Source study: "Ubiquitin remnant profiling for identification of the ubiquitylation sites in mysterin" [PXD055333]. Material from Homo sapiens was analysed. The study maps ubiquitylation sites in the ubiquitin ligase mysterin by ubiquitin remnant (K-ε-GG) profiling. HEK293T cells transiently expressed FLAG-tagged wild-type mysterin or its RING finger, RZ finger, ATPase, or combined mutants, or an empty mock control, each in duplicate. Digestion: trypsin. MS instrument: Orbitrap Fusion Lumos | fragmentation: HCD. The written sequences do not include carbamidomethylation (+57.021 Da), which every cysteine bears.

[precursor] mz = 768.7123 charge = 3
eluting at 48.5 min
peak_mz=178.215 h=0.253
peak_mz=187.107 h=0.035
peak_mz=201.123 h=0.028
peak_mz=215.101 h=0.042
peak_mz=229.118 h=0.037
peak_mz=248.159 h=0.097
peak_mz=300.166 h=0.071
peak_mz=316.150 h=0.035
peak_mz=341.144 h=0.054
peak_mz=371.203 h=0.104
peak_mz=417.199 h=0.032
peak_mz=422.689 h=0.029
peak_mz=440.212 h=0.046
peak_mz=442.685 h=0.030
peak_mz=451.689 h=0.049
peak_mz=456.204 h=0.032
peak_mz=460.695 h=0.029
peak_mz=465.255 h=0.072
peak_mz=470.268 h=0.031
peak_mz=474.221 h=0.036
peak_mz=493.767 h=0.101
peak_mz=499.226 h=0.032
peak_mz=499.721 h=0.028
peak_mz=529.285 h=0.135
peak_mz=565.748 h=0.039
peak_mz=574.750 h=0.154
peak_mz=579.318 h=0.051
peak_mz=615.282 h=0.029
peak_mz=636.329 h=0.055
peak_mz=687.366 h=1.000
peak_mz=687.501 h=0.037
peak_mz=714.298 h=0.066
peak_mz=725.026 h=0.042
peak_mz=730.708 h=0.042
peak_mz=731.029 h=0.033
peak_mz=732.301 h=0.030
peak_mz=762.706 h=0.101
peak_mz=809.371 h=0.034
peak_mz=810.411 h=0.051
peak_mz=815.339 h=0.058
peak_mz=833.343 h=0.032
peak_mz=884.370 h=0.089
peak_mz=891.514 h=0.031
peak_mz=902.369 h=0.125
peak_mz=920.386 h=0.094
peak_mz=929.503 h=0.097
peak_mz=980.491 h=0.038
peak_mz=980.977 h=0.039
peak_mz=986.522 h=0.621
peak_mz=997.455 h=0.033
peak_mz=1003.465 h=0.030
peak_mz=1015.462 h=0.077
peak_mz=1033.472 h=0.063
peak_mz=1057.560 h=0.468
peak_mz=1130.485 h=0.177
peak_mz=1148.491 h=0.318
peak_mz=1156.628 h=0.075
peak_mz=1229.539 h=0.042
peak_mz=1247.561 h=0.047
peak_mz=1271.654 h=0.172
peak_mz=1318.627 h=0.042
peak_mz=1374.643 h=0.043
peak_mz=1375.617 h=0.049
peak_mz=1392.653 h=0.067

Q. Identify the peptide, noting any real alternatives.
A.
1. ESKEEETSIDVAGK(gg)PNEVTK, secure, 99%

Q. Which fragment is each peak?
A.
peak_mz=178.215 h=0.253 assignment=unknown
peak_mz=187.107 h=0.035 assignment=int(DV-CO)
peak_mz=201.123 h=0.028 assignment=int(SI)
peak_mz=215.101 h=0.042 assignment=int(DV)
peak_mz=229.118 h=0.037 assignment=int(ID)
peak_mz=248.159 h=0.097 assignment=y2
peak_mz=300.166 h=0.071 assignment=int(GK(gg))
peak_mz=316.150 h=0.035 assignment=int(SID)
peak_mz=341.144 h=0.054 assignment=int(PNE)
peak_mz=371.203 h=0.104 assignment=int(AGK(gg))
peak_mz=417.199 h=0.032 assignment=int(TSID)
peak_mz=422.689 h=0.029 assignment=unknown
peak_mz=440.212 h=0.046 assignment=int(PNEV)
peak_mz=442.685 h=0.030 assignment=unknown
peak_mz=451.689 h=0.049 assignment=b8-H2O 2+
peak_mz=456.204 h=0.032 assignment=b4-H2O
peak_mz=460.695 h=0.029 assignment=b8 2+
peak_mz=465.255 h=0.072 assignment=y7 2+
peak_mz=470.268 h=0.031 assignment=int(VAGK(gg))
peak_mz=474.221 h=0.036 assignment=b4
peak_mz=493.767 h=0.101 assignment=y8 2+
peak_mz=499.226 h=0.032 assignment=unknown
peak_mz=499.721 h=0.028 assignment=unknown
peak_mz=529.285 h=0.135 assignment=y9 2+
peak_mz=565.748 h=0.039 assignment=b10-H2O 2+
peak_mz=574.750 h=0.154 assignment=b10 2+
peak_mz=579.318 h=0.051 assignment=unknown
peak_mz=615.282 h=0.029 assignment=b11-H2O 2+
peak_mz=636.329 h=0.055 assignment=y11 2+
peak_mz=687.366 h=1.000 assignment=y6
peak_mz=687.501 h=0.037 assignment=unknown
peak_mz=714.298 h=0.066 assignment=b6-H2O
peak_mz=725.026 h=0.042 assignment=unknown
peak_mz=730.708 h=0.042 assignment=unknown
peak_mz=731.029 h=0.033 assignment=unknown
peak_mz=732.301 h=0.030 assignment=b6
peak_mz=762.706 h=0.101 assignment=parent-H2O 3+
peak_mz=809.371 h=0.034 assignment=unknown
peak_mz=810.411 h=0.051 assignment=unknown
peak_mz=815.339 h=0.058 assignment=b7-H2O
peak_mz=833.343 h=0.032 assignment=b7
peak_mz=884.370 h=0.089 assignment=unknown
peak_mz=891.514 h=0.031 assignment=unknown
peak_mz=902.369 h=0.125 assignment=b8-H2O
peak_mz=920.386 h=0.094 assignment=b8
peak_mz=929.503 h=0.097 assignment=y7
peak_mz=980.491 h=0.038 assignment=unknown
peak_mz=980.977 h=0.039 assignment=unknown
peak_mz=986.522 h=0.621 assignment=y8
peak_mz=997.455 h=0.033 assignment=unknown
peak_mz=1003.465 h=0.030 assignment=unknown
peak_mz=1015.462 h=0.077 assignment=b9-H2O
peak_mz=1033.472 h=0.063 assignment=b9
peak_mz=1057.560 h=0.468 assignment=y9
peak_mz=1130.485 h=0.177 assignment=b10-H2O
peak_mz=1148.491 h=0.318 assignment=b10
peak_mz=1156.628 h=0.075 assignment=y10
peak_mz=1229.539 h=0.042 assignment=b11-H2O
peak_mz=1247.561 h=0.047 assignment=b11
peak_mz=1271.654 h=0.172 assignment=y11
peak_mz=1318.627 h=0.042 assignment=unknown
peak_mz=1374.643 h=0.043 assignment=unknown
peak_mz=1375.617 h=0.049 assignment=b13
peak_mz=1392.653 h=0.067 assignment=unknown

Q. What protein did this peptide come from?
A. Monocarboxylate transporter 1 (SLC16A1, P53985), residues 460 to 479.